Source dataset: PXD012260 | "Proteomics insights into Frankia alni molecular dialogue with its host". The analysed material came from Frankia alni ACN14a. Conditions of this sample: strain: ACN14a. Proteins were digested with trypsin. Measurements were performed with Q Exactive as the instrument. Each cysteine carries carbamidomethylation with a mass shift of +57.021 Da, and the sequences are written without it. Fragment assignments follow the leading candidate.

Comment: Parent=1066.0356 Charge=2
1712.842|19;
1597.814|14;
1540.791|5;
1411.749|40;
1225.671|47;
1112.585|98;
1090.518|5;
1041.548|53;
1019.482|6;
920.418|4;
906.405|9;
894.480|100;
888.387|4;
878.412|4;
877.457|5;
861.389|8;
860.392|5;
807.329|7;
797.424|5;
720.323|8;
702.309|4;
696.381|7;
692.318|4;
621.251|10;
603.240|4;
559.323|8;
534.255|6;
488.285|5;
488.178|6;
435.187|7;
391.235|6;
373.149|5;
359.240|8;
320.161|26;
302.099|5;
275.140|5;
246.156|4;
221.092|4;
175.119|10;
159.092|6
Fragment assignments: y1+ +R (175.119), y2+ +A (246.156), y3+ +L (359.240), y4+ +E (488.285), y5+ +A (559.323), y6+ +H (696.381), y7+ +T (797.424), y8+ +P (894.480), y9+ +F (1041.548), y10+ +A (1112.585), y11+ +I (1225.671), y12+ +W (1411.749), y13+ +E (1540.791), y14+ +G (1597.814), y15+ +D (1712.842), b3+ +VGY (320.161), b5+ +VD (534.255), b7+ +GE (720.323), b8+ +W (906.405), b9+ +I (1019.482), b10+ +A (1090.518), y8-NH3+ (877.457), b7-H2O+ (702.309), b8-H2O+ (888.387), int GY (221.092), int DGE (302.099), int GEW (373.149), int GYVD (435.187), int DGEW (488.178), W immonium (159.092)
Potential peptides:
1) VGYVDGEWIAFPTHAELAR	99%
Calculated monoisotopic mass: 2130.0534 Da
Mass error: +1.5 ppm
Bonds covered: 16 of 18
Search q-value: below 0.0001
Species: Frankia alni
Order not shown by the fragments: V1-Y3